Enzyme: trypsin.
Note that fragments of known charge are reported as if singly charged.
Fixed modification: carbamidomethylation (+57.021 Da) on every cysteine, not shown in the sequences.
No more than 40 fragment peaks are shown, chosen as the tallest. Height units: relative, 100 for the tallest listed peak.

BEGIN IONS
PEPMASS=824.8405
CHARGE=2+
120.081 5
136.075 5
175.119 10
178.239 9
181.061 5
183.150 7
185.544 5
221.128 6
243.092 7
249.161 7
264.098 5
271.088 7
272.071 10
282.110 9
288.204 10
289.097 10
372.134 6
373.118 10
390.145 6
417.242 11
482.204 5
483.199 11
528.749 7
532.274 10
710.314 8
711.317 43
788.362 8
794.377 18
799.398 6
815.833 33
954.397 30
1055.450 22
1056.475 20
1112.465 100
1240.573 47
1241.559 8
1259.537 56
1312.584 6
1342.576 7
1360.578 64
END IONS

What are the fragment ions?
- y1, 175.12
- y2, 288.20
- y3, 417.24
- y4, 532.27
- y6, 794.38
- y7, 954.40
- y8, 1055.45
- y9, 1112.47
- y10, 1259.54
- y11, 1360.58
- b2, 289.10
- b3, 390.15
- y11-H2O, 1342.58
- b2-H2O, 271.09
- b2-NH3, 272.07
- b3-H2O, 372.13
- b3-NH3, 373.12
- parent-H2O^2, 815.83
- imm F, 120.08

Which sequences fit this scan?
{"QCTFGTCFDDEIR": "secure"}

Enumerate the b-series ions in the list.
b2 and b3.

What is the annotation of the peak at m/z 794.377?
m/z 794.377 is labelled y6, which refers to the last 6 residues (FDDEIR), charge 1+.

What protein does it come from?
SFRICE_002080 (SFRICE_002080, A0A2H1VX72, Spodoptera frugiperda), residues 714 to 726; the same sequence is also encoded elsewhere (other genes: 2).